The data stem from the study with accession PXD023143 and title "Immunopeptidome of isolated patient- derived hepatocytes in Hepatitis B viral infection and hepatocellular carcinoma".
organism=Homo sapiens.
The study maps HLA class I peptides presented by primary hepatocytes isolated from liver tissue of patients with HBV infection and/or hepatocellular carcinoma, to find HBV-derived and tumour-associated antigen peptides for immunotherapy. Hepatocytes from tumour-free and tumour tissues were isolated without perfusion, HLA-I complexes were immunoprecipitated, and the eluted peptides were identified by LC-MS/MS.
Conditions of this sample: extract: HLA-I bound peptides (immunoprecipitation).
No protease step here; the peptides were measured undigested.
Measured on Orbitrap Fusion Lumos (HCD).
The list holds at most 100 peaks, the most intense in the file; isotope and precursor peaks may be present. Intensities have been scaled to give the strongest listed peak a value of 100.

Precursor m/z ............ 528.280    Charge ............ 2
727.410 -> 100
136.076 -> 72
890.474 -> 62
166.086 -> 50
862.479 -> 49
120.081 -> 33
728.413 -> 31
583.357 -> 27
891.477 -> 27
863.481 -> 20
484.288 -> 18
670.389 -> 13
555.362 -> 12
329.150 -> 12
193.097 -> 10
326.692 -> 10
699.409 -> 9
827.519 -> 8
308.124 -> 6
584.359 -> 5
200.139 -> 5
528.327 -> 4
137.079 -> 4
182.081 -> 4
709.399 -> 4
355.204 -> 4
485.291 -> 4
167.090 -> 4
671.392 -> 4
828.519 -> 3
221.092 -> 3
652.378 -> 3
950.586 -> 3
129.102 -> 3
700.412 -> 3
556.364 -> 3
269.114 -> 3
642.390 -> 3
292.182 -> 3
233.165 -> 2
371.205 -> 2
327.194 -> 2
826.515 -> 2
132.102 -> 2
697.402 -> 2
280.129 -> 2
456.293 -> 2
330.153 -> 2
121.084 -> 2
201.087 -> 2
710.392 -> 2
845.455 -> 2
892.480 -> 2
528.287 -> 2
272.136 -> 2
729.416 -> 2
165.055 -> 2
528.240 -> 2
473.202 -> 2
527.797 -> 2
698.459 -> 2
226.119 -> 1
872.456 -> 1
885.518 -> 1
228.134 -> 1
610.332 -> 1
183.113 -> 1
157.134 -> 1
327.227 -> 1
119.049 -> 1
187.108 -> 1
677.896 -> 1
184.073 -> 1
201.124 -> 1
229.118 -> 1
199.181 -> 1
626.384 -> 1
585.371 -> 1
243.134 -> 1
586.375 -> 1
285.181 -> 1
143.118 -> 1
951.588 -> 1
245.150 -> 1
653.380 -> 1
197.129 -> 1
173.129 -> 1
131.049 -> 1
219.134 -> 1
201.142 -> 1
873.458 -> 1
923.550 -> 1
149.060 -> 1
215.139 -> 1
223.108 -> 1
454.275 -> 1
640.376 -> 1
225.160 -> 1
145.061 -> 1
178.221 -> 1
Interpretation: RDVLVSGYF - 99%
Modifications: none; Chemical formula: C49H74N12O14; Calculated mass: 1054.5447 Da; Cleavages seen: 7 of 8; Residues whose order the peaks leave open: R1-D2
Assigned peaks: 120.081 = immonium F, 121.084 = immonium F iso1, 136.076 = immonium Y, 137.079 = immonium Y iso1, 145.061 = int. SG, 166.086 = y1, 167.090 = y1 iso1, 187.108 = int. VS, 193.097 = int. GY-CO, 221.092 = int. GY, 272.136 = b2, 292.182 = b5^2, 308.124 = int. SGY, 326.692 = b6-H2O^2, 327.194 = b6-H2O^2 iso1, 329.150 = y2, 330.153 = y2 iso1, 355.204 = b7-H2O^2, 371.205 = b3, 456.293 = a4, 473.202 = y4, 484.288 = b4, 485.291 = b4 iso1, 555.362 = a5, 556.364 = a5 iso1, 583.357 = b5, 584.359 = b5 iso1, 642.390 = a6, 652.378 = b6-H2O, 653.380 = b6-H2O iso1, 670.389 = b6, 671.392 = b6 iso1, 709.399 = b7-H2O, 727.410 = b7, 728.413 = b7 iso1, 729.416 = b7 iso2, 862.479 = a8, 863.481 = a8 iso1, 872.456 = b8-H2O, 873.458 = b8-H2O iso1, 890.474 = b8, 891.477 = b8 iso1, 892.480 = b8 iso2